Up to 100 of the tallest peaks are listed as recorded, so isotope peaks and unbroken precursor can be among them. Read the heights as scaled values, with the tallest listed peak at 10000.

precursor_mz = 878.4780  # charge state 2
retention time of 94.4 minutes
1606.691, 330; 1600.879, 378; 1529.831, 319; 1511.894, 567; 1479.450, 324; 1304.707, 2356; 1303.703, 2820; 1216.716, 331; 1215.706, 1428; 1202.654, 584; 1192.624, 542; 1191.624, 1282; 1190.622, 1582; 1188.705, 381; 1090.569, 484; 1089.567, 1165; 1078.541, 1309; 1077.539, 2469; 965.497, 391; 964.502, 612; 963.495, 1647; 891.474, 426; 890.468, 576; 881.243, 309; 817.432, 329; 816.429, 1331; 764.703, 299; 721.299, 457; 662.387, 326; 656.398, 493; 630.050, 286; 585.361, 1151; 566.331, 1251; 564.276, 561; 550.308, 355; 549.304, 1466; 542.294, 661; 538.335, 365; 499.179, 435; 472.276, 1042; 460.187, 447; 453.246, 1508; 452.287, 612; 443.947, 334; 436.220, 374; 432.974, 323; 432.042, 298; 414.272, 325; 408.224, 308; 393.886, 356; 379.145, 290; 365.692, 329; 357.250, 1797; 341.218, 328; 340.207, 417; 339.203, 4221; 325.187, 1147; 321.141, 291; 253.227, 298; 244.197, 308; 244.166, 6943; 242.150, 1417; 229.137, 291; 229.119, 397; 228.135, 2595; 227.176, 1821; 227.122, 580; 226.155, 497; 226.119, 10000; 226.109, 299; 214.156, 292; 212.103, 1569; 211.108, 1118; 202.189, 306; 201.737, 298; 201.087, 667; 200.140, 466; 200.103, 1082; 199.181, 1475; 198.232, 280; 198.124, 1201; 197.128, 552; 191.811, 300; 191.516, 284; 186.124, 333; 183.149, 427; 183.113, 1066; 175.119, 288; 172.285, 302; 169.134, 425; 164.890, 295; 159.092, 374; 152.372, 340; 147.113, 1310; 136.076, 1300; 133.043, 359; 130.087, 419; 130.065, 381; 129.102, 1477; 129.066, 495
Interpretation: LNPQLLNFC[Carbamidomethyl]ALDLPK
Match probability: 99%
Other candidates: none found
Modified residues: carbamidomethylation on C9
Elemental formula: C80H130N20O22S
Order not shown by the fragments: L1-N2
Peak labels: 244.166 -> y2 | 339.203 -> PQL internal | 1303.703 -> y11 | 228.135 -> b2 | 1077.539 -> y9 | 1304.707 -> y11 M+1 | 357.250 -> y3 | 963.495 -> y8 | 1190.622 -> y10 | 453.246 -> b4 | 129.102 -> y1-H2O | 549.304 -> b5-NH3 | 816.429 -> y7 | 147.113 -> y1 | 1078.541 -> y9 M+1 | 1191.624 -> y10 M+1 | 566.331 -> b5 | 585.361 -> y5 | 325.187 -> b3 | 211.108 -> b2-NH3 | 472.276 -> y4 | 964.502 -> y8 M+1 | 452.287 -> PQLL internal | 1192.624 -> y10 M+2 | 226.155 -> y2-H2O | 656.398 -> y6 | 200.140 -> a2 | 460.187 -> C[Carbamidomethyl]ALD internal | 130.087 -> y1-NH3 | 340.207 -> PQL internal M+1 | 965.497 -> y8 M+2 | 436.220 -> b4-NH3 | 538.335 -> a5 | 133.043 -> immonium C(cam) | 550.308 -> b5-NH3 M+1 | 817.432 -> y7 M+1 | 341.218 -> LLN internal | 662.387 -> b6-NH3 | 229.137 -> b2 M+1 | 379.145 -> FC[Carbamidomethyl]A internal

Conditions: Digestion was done with trypsin. Recorded on Q Exactive.